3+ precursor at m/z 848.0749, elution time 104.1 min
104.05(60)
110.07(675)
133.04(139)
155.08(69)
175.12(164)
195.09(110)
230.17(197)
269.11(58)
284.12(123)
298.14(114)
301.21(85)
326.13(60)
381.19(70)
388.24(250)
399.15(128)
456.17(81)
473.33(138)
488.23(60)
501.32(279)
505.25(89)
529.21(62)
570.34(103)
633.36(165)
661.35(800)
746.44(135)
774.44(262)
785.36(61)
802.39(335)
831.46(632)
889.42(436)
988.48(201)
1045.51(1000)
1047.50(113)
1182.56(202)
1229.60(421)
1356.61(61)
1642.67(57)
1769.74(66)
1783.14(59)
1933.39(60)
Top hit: (tmt)-ASLC(cam)IGPEGDMHGVSPAEC(cam)AVR - 0.99
Mods: a TMT 6/10/11-plex tag on the N-terminus, carbamidomethylation on C4 and carbamidomethylation on C19; Calculated monoisotopic mass: 2541.1977 Da
Fragment matches:
1045.51	y10
661.35	b4
110.07	H immonium
831.46	b6
889.42	y8
1229.60	b10
802.39	y7
501.32	b3
774.44	b5
388.24	b2
1182.56	y11
988.48	y9
230.17	cleaved tag
633.36	a4
175.12	y1
133.04	C(cam) immonium
473.33	a3
746.44	a5
399.15	PEGD internal
284.12	GPE internal
298.14	PAE internal
195.09	HG internal
505.25	y4
301.21	b1
381.19	HGVS internal
155.08	GP internal
529.21	PAEC(cam)A internal
785.36	y7-NH3
104.05	M immonium
326.13	MHG internal
488.23	y4-NH3
269.11	MH internal

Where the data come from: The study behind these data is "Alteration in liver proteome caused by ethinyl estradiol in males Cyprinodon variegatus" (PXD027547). This sample is of Cyprinodon variegatus origin. Recorded for this sample: run type: fraction series; material: liver; sex: male; TMT mix: 5 ethinyl estradiol 100 ng/L pools and 5 solvent control (DMSO) pools; time: 7 days exposure. Proteins were subjected to digestion with trypsin. Data were collected on LTQ Orbitrap Elite.